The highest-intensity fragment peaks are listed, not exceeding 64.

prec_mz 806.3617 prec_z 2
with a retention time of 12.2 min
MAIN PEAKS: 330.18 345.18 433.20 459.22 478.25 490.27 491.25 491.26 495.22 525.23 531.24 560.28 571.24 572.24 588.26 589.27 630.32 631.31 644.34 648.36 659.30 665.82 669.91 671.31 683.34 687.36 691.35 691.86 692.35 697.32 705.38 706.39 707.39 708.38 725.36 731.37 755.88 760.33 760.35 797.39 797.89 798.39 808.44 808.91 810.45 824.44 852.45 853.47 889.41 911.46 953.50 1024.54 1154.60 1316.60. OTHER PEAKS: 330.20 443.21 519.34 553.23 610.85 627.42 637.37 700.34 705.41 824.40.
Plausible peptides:
  TENGGEATFGGIDESK | 99%
Formula: C66H102N18O29 | Theoretical neutral mass: 1610.7060 Da | Bond coverage: 10 of 15 | Species: Saccharomyces cerevisiae | Specificity: one end was not made by the enzyme | Residues whose order the peaks leave open: G11-I12, D13-K16
Annotated peaks: 345.18 (b_3), 459.22 (b_5), 478.25 (y_4), 560.28 (a_6), 571.24 (b_6-NH3), 588.26 (b_6), 589.27 (b_6 isotope), 630.32 (y_6-H2O), 631.31 (a_7 or y_6-NH3), 648.36 (y_6), 659.30 (b_7), 691.35 (y_14++), 705.38 (y_7), 755.88 (y_15++), 760.33 (b_8), 797.39 (prec-H2O++), 852.45 (y_8), 853.47 (y_8 isotope), 889.41 (b_9-H2O), 953.50 (y_9), 1024.54 (y_10)

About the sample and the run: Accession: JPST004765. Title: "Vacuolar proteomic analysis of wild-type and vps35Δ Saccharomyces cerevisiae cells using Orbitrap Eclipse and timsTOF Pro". Species of origin: Saccharomyces cerevisiae. Vacuoles isolated from stationary-phase yeast cells; label-free LC-MS/MS acquired on Orbitrap Eclipse and timsTOF Pro for cross-validation. Recorded for this sample: strain: BY4741; material: isolated vacuoles; genotype: wild type; time: stationary phase. The proteins had been digested by trypsin. Fragment m/z values are accurate only to about 0.5.